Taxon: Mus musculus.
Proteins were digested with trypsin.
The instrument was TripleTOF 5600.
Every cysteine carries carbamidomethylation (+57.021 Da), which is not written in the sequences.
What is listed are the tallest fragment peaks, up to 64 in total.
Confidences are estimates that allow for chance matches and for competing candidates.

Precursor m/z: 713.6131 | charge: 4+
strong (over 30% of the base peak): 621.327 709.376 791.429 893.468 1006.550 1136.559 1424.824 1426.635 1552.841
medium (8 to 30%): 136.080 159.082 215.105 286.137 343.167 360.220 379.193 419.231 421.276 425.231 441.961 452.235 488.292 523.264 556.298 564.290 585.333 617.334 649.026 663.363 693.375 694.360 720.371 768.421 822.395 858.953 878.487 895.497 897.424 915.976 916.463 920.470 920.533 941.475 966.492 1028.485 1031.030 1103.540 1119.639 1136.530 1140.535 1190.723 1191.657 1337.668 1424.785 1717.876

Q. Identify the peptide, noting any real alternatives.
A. GPVHMVVAETDYQSFAILYLEQGRK
ID confidence: 0.99
Close rivals: nothing close

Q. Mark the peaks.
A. [(1552.841, "y13"), (893.468, "y7"), (621.327, "b6"), (1006.550, "y8"), (791.429, "b8"), (617.334, "y5"), (1136.530, "b11"), (920.470, "b9"), (564.290, "internal-PVHMV"), (1424.785, "y12"), (822.395, "b15-18^2+"), (1119.639, "y9"), (768.421, "y13-17^2+"), (915.976, "y15^2+"), (1031.030, "y17^2+"), (663.363, "internal-PVHMVV"), (966.492, "y16^2+"), (419.231, "internal-SFAI"), (488.292, "y4")]

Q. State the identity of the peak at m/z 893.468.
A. That peak, m/z 893.468, is y7: the last 7 residues (YLEQGRK), charge 1+.

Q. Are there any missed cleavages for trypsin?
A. The peptide has 1, after R24.

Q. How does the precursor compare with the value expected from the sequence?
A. The calculated m/z equals 713.6166; accordingly, the error equals -5.0 ppm.